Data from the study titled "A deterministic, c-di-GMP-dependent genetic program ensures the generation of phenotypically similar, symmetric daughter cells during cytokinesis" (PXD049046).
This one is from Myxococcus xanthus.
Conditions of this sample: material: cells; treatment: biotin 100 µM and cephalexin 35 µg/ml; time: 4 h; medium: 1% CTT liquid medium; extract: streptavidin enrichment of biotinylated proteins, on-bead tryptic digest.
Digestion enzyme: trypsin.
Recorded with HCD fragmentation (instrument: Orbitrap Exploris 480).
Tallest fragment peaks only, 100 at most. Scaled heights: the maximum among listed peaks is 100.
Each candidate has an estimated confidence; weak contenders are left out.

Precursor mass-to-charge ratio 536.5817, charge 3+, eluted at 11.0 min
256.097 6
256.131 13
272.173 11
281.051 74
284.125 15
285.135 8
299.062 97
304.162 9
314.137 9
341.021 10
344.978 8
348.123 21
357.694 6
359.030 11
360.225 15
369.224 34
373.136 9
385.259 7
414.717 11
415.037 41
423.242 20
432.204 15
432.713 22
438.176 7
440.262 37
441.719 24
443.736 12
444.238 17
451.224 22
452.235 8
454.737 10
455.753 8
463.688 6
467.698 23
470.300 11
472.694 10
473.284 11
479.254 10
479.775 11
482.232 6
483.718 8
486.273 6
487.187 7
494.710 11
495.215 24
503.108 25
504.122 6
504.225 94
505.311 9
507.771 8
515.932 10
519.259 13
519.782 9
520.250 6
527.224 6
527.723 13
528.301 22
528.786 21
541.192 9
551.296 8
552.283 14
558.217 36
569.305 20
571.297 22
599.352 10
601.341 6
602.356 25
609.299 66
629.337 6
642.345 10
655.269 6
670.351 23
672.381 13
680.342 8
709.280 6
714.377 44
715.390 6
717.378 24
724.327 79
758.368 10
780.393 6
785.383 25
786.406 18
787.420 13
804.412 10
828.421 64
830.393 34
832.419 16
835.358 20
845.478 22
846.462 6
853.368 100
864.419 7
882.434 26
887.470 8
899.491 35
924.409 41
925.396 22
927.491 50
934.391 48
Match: NEENAPAPDTEAPPR
Certainty: 99%
Mods: none
Bond coverage: 10 of 14
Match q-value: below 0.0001
Protein: AAA family ATPase (HNV28_11805, A0A7Y4MQL8)
Protein positions: 120-134
Measured neutral mass: 1606.723 Da
Annotated peaks:
609.299: y12-18^2
440.262: y4
558.217: b5
369.224: y3
882.434: y8
785.383: y7
441.719: y8^2
670.351: y6
432.713: y8-18^2
569.305: y5
284.125: int(APD)
552.283: y5-17
272.173: y2
373.136: b3
541.192: b5-17
314.137: int(PDT)
551.296: y5-18
864.419: y8-18
709.280: b7-17
655.269: b6
Another precursor seems to contribute: LRSEIDNVK [z=2] - y3 360.225, b5 599.352, b6 714.377, y6 717.378, y7 804.412, b7 828.421, b8 927.491